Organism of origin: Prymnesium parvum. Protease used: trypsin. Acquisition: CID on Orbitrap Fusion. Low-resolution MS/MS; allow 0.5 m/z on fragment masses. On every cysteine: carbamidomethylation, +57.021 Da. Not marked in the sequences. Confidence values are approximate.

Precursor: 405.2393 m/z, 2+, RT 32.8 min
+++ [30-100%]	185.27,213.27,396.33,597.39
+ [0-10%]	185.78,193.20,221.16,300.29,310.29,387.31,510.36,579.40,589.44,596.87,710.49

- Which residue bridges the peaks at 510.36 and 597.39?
  The separation is 87.03, consistent with serine (S) at residue mass 87.03.

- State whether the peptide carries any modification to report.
  No, none to report.

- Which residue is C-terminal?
  It is lysine (K).

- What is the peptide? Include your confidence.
  VLSTVYK
Est. probability: 99%

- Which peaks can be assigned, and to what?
  a2 at 185.27, b2 at 213.27, b3 at 300.29, y2 at 310.29, precursor-18^2+ at 396.33, y4 at 510.36, y5-18 at 579.40, y5 at 597.39, y6 at 710.49

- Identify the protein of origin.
  Fructose-bisphosphate aldolase (AB1Y20_009812, A0AB34K5M0), residues 242 to 248.